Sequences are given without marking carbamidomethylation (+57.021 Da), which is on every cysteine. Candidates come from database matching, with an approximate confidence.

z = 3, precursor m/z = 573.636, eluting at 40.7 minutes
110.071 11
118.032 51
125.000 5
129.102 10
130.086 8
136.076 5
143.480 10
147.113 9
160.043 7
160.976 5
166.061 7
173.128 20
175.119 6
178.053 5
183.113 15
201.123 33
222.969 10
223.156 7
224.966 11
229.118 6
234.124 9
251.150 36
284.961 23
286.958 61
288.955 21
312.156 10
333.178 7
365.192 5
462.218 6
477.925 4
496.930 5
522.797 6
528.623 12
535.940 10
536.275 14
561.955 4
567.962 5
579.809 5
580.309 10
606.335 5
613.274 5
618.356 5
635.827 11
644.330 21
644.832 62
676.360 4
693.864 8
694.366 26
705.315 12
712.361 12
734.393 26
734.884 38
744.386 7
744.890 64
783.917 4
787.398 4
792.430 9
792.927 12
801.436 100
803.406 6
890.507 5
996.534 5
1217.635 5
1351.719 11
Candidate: LHTRYVSK(ac)MVDAEK [35%]
Measured neutral mass: 1717.886 Da
What each peak is: 147.11 [y1], 462.22 [y4], 803.41 [y13++], 535.94 [y13+++], 251.15 [b2], 579.81 [b9++], 129.10 [y1-H2O], 130.09 [y1-NH3], 223.16 [a2], 567.96 [precursor-NH3+++], 110.07 [imm(H)], 136.08 [imm(Y)], 536.28 [y13+++ M+1]

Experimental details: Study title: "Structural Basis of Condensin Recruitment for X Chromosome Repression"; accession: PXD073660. Material from Caenorhabditis elegans was analysed. Recorded for this sample: treatment: BS3 cross-linking; dose: 0.5 mM BS3; extract: in-gel trypsin digest of cross-linked bands. The digesting enzyme was trypsin. Acquisition was done on Orbitrap Ascend.